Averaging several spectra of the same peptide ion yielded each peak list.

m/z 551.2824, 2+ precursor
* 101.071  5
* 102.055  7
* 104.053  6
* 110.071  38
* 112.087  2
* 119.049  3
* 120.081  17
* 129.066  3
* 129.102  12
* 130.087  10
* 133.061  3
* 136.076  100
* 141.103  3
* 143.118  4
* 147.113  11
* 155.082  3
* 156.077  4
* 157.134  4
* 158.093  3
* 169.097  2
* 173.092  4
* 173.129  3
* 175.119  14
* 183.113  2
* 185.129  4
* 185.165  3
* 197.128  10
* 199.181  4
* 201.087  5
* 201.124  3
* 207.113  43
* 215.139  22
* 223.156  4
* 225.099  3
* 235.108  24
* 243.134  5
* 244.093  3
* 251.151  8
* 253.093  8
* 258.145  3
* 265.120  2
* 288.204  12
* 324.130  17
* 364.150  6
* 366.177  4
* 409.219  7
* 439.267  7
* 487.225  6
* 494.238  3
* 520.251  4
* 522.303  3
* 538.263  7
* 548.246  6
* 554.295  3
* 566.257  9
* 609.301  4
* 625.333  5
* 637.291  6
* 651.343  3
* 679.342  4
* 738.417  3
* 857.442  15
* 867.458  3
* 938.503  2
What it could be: {"YAEIADHLGL": "99%"}
PTMs: none; Molecular formula: C50H76N12O16; Intensity explained: 59%; Bond coverage: 6 of 9; Taxon: Escherichia coli
Annotation: 136.076 (Imm-Y), 207.113 (a2), 110.071 (Imm-H), 235.108 (b2), 215.139 (EI-CO internal), 324.130 (ADH internal), 253.093 (DH internal), 251.151 (HL internal), 102.055 (Imm-E), 439.267 (y4), 364.150 (b3), 625.333 (y6), 243.134 (EI internal), 201.087 (AE internal), 223.156 (HL-CO internal), 366.177 (DHL internal), 157.134 (IA-CO internal), 185.129 (IA internal), 173.092 (AE-CO internal), 554.295 (y5), 225.099 (DH-CO internal), 738.417 (y7), 867.458 (y8), 938.503 (y9)

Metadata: Sample from Escherichia coli. Fragmentation was done with HCD.